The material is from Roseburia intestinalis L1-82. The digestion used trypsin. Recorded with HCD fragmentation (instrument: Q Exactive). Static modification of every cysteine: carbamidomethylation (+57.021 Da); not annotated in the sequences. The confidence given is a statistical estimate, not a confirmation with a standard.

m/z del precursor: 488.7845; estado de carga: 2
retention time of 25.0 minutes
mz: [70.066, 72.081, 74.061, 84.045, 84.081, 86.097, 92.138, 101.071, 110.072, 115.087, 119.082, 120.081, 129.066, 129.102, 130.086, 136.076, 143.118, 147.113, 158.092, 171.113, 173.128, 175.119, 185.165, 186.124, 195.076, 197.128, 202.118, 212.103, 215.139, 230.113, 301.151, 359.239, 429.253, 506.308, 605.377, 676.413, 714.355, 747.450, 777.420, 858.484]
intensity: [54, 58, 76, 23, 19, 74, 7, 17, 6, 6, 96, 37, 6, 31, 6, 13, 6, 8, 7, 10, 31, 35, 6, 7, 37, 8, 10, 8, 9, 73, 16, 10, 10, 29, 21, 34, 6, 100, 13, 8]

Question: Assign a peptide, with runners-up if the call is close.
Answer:
#1 TQAAVFAIR, 0.99

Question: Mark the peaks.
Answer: 175.12 [y1], 359.24 [y3], 506.31 [y4], 605.38 [y5], 676.41 [y6], 747.45 [y7], 230.11 [b2], 301.15 [b3], 158.09 [y1-NH3], 858.48 [y8-NH3], 212.10 [b2-H2O], 74.06 [a1], 202.12 [a2], 143.12 [int. AV-CO], 171.11 [int. AV], 72.08 [imm(V)], 84.05 [imm(Q-NH3)], 86.10 [imm(L/I)], 101.07 [imm(Q)], 120.08 [imm(F)]

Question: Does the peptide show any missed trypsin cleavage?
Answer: None present.